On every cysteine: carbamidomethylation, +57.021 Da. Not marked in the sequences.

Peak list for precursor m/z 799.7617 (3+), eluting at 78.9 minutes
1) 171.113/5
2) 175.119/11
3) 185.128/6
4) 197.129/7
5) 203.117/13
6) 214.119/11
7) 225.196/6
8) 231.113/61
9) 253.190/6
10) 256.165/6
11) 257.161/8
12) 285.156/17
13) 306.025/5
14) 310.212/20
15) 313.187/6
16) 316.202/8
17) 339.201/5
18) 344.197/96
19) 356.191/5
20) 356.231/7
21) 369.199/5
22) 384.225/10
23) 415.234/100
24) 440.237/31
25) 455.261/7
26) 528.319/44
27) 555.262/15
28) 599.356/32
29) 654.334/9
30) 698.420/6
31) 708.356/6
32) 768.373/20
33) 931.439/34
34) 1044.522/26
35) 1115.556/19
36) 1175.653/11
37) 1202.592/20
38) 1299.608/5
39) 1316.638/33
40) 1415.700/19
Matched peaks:
175.119 → y1 +R
369.199 → y3 +GH
440.237 → y4 +A
555.262 → y5 +D
654.334 → y6 +V
768.373 → y7 +N
931.439 → y8 +Y
1044.522 → y9 +L
1115.556 → y10 +A
1202.592 → y11 +S
1316.638 → y12 +N
1415.700 → y13 +V
708.356 → y13^2+
231.113 → b2 +(+26)-FG
344.197 → b3 +L
415.234 → b4 +A
528.319 → b5 +L
599.356 → b6 +A
698.420 → b7 +V
1299.608 → y12-17
203.117 → a2
316.202 → a3
171.113 → internal-GL
185.128 → internal-LA
214.119 → internal-VN
256.165 → internal-ALA
285.156 → internal-VAGG
313.187 → internal-VVN
Plausible peptides:
- (+26)-FGLALAVAGGVVNSALYNVDAGHR (good)
Modifications: an acetaldehyde adduct on the N-terminus; Precursor mass error: +1.3 ppm; Bond coverage: 18 of 23; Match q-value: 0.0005; Source protein: Prohibitin 1 (PHB1, P35232); Species: Homo sapiens; Measured neutral mass: 2396.263 Da; Order taken from the database: F1-G2, A8-V11, G22-H23

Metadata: The sample was obtained from Homo sapiens. Sample details: run type: fraction series; material: kidney cortex biopsy, pooled; fraction: gel slice 17. Proteins were proteolysed with trypsin. Note that the instrument was Q Exactive HF.